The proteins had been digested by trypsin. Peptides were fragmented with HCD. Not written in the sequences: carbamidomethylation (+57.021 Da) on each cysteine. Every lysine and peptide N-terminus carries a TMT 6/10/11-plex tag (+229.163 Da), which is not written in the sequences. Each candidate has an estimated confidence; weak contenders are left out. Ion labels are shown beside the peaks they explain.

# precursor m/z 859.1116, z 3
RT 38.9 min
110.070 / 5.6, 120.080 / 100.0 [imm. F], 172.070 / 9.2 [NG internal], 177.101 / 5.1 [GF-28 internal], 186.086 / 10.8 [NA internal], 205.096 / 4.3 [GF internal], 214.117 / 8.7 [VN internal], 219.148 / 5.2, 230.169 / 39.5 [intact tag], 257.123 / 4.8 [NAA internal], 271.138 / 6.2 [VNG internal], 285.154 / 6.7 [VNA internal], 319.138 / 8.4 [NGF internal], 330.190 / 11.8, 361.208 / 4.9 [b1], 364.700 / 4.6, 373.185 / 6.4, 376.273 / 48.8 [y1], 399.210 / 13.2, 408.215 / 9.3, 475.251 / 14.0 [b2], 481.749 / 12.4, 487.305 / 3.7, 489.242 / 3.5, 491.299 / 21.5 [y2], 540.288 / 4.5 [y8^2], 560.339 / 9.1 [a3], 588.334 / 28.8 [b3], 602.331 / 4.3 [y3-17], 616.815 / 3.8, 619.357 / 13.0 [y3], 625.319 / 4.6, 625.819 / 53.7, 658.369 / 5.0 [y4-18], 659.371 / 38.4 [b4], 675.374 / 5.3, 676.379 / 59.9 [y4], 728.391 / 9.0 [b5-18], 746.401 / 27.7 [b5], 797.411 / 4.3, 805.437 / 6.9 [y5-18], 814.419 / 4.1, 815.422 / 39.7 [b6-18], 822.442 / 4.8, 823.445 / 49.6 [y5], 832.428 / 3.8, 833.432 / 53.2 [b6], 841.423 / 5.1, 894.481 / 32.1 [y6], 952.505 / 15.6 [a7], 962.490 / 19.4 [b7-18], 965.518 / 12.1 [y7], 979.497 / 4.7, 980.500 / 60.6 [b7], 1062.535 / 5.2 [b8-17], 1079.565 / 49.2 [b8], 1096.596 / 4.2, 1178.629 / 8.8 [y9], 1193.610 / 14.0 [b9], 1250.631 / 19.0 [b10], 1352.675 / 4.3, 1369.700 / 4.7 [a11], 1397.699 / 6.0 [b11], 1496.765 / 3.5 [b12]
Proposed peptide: MNLASSFVNGFVNAAFGQDK, very strong
Explained intensity: 83%
Bond coverage: 19 of 19
Observed mass: 2574.313 Da
Residues whose order the peaks leave open: none